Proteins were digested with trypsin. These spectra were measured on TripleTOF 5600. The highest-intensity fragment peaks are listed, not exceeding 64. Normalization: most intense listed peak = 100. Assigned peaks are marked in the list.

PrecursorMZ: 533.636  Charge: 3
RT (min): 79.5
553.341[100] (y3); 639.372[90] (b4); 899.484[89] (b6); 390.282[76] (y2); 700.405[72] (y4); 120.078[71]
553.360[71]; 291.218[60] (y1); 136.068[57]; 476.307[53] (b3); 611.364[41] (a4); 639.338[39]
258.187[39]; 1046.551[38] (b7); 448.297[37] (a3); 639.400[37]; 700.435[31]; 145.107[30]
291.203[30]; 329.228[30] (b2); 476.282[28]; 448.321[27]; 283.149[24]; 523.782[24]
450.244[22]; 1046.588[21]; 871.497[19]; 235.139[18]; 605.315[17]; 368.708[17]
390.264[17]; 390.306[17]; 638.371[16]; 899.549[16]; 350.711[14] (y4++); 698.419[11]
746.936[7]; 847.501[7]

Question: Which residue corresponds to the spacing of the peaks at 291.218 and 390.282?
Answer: The spacing of 99.064 matches valine (V), whose residue mass is 99.068.

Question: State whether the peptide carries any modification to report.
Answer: Yes, the peptide bears an iTRAQ 4-plex tag on the N-terminus and an iTRAQ 4-plex tag on K10.

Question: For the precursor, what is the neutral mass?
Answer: That works out to 1597.886 Da: (m/z − 1.00728) × 3.

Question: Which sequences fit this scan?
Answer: (itraq4)-IAFYPYFYVK(itraq4)
Confidence in the match: almost certain, 99%
Also possible: none in contention

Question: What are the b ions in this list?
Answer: b2, b3, b4, b6 and b7.

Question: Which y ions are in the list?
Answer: y1, y2, y3 and y4.